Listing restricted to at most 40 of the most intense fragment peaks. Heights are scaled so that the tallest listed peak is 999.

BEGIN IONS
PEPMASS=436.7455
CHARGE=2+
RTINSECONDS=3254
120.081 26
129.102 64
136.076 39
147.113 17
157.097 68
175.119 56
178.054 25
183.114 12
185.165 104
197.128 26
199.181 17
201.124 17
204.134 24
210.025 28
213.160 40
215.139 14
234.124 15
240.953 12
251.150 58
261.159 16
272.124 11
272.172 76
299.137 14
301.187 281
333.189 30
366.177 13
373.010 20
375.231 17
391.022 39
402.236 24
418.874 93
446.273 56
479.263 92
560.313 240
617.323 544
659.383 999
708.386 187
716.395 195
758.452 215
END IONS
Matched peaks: 147.113 = y(1); 204.134 = y(2); 301.187 = y(3); 402.236 = y(4); 617.323 = y(7); 716.395 = y(8); 157.097 = b(1); 129.102 = a(1)
Candidates:
1. [Carbamyl]-LVGGTTPGK [0.90]
Mods: carbamylation on the N-terminus
Molecular formula: C37H65N11O13
Theoretical neutral mass: 871.4763 Da
Cleavages seen: 6 of 8
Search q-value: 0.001
Residues the ladder does not order: G3-T5

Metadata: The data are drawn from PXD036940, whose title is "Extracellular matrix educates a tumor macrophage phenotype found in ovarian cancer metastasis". The sample material stems from Homo sapiens. Experimental condition: clinical group: ovarian cancer metastasis; extract: ECM enrichment, urea solubilization, trypsin digest. Protease used: trypsin. Data were collected on Q Exactive.